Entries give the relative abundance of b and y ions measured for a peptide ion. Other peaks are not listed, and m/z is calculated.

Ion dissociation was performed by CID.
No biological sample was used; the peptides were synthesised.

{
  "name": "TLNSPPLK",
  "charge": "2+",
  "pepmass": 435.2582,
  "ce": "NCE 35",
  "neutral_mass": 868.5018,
  "msms": [[147.113, 0.03, "y1"], [215.139, 0.34, "b2"], [329.182, 0.03, "b3"], [384.734, 0.02, "y7^2"], [416.214, 0.06, "b4"], [454.302, 0.08, "y4"], [541.334, 0.11, "y5"], [655.377, 1.00, "y6"], [723.404, 0.06, "b7"]]
}

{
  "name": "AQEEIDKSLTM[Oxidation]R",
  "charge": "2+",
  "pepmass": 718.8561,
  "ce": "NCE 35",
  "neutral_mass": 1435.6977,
  "msms": [[329.146, 0.12, "b3"], [423.202, 0.25, "y3"], [458.188, 0.25, "b4"], [536.286, 0.25, "y4"], [554.787, 0.38, "y9^2"], [571.272, 0.25, "b5"], [619.308, 0.62, "y10^2"], [623.318, 0.75, "y5"], [683.338, 0.25, "y11^2"], [751.413, 1.00, "y6"], [866.440, 0.88, "y7"], [901.426, 0.12, "b8"], [979.524, 0.38, "y8"], [1108.567, 0.25, "y9"], [1237.609, 0.38, "y10"]]
}

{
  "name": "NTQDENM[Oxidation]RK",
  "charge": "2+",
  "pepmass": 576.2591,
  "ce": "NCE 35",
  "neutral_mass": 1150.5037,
  "msms": [[216.098, 0.17, "b2"], [303.214, 0.08, "y2"], [450.249, 0.08, "y3"], [459.183, 0.50, "b4"], [468.714, 0.58, "y7^2"], [503.206, 0.08, "b8^2"], [519.238, 0.83, "y8^2"], [564.292, 0.42, "y4"], [693.335, 1.00, "y5"], [808.362, 0.75, "y6"], [936.420, 0.42, "y7"], [1005.405, 0.17, "b8"]]
}

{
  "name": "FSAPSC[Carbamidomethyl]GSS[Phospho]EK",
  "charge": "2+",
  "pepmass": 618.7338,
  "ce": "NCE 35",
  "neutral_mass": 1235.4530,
  "msms": [[235.108, 0.11, "b2"], [276.155, 0.09, "y2"], [294.107, 0.03, "y5^2"], [306.145, 0.07, "b3"], [374.123, 0.12, "y6^2"], [403.198, 0.05, "b4"], [417.639, 0.35, "y7^2"], [443.154, 0.04, "y3"], [466.165, 0.71, "y8^2"], [490.230, 0.14, "b5"], [501.684, 1.00, "y9^2"], [530.186, 0.03, "y4"], [587.207, 0.93, "y5"], [707.282, 0.07, "b7"], [747.238, 0.03, "y6"], [794.314, 0.15, "b8"], [834.270, 0.27, "y7"], [931.323, 0.94, "y8"], [961.312, 0.03, "b9"], [1002.360, 0.22, "y9"], [1089.392, 0.13, "y10"], [1090.355, 0.16, "b10"]]
}

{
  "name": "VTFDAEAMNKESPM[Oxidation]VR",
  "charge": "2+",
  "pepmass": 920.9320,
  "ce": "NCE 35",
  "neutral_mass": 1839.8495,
  "msms": [[518.276, 0.50, "y4"], [589.786, 0.12, "y10^2"], [605.308, 1.00, "y5"], [663.298, 0.12, "b6"], [689.826, 1.00, "y12^2"], [734.350, 1.00, "y6"], [747.340, 0.25, "y13^2"], [820.874, 0.62, "y14^2"], [862.445, 0.62, "y7"], [865.376, 0.12, "b8"], [871.398, 0.25, "y15^2"], [976.488, 0.88, "y8"], [979.419, 0.12, "b9"], [1107.514, 0.88, "b10"], [1178.566, 0.88, "y10"], [1236.557, 0.88, "b11"], [1307.608, 0.38, "y11"], [1323.589, 0.62, "b12"], [1378.645, 0.12, "y12"]]
}

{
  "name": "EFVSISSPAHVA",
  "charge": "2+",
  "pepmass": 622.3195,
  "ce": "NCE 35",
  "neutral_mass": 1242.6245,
  "msms": [[277.118, 0.10, "b2"], [326.182, 0.03, "y3"], [376.187, 0.08, "b3"], [397.219, 0.01, "y4"], [434.730, 0.01, "y9^2"], [463.219, 0.04, "b4"], [484.264, 0.06, "y10^2"], [494.272, 0.38, "y5"], [528.261, 0.09, "b10^2"], [557.798, 0.01, "y11^2"], [576.303, 0.13, "b5"], [577.796, 0.10, "b11^2"], [581.304, 0.37, "y6"], [663.335, 0.06, "b6"], [668.336, 1.00, "y7"], [750.367, 0.05, "b7"], [781.420, 0.14, "y8"], [868.452, 0.35, "y9"], [967.521, 0.10, "y10"], [1055.516, 0.01, "b10"]]
}

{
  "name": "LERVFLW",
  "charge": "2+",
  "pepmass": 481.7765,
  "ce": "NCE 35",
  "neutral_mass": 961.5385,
  "msms": [[205.097, 0.50, "y1"], [243.134, 0.03, "b2"], [318.181, 0.20, "y2"], [360.713, 0.03, "y5^2"], [379.732, 0.09, "b6^2"], [399.235, 0.08, "b3"], [425.235, 0.06, "y6^2"], [465.250, 0.12, "y3"], [498.303, 0.08, "b4"], [564.318, 0.05, "y4"], [645.372, 0.20, "b5"], [720.419, 0.08, "y5"], [758.456, 1.00, "b6"]]
}